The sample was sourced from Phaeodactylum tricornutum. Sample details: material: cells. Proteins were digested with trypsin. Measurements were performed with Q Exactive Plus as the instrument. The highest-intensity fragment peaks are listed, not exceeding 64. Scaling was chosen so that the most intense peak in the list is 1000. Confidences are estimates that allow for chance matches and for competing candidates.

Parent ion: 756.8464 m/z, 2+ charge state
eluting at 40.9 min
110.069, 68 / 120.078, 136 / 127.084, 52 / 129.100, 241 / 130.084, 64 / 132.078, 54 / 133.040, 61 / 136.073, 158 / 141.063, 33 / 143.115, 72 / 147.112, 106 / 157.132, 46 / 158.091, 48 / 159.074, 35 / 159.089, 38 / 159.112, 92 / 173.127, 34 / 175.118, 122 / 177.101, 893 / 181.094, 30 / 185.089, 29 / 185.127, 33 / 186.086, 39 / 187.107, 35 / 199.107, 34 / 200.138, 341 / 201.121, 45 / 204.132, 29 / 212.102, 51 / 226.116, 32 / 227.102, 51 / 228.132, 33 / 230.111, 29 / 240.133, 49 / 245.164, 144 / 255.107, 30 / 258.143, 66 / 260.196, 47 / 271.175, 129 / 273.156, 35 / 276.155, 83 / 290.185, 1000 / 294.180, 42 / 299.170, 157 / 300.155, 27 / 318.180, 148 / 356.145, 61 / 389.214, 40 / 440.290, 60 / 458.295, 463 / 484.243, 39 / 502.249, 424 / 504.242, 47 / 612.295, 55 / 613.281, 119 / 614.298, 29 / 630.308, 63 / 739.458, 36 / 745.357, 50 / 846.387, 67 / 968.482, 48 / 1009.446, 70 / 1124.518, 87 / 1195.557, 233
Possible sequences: {"[Carbamidomethyl]-FIADYTDQPEEK": 0.75}
Labelled peaks:
120.078 immonium F
130.084 y1-NH3
136.073 immonium Y
147.112 y1
157.132 internal-IA-CO
177.101 a1
185.127 internal-IA
199.107 internal-PE-CO
226.116 internal-QP
227.102 internal-PE
258.143 y2-H2O
276.155 y2
290.185 a2
300.155 internal-IAD
318.180 b2
356.145 internal-PEE
389.214 b3
484.243 y4-H2O
502.249 y4
504.242 b4
612.295 y5-H2O
613.281 y5-NH3
630.308 y5
846.387 y7
1009.446 y8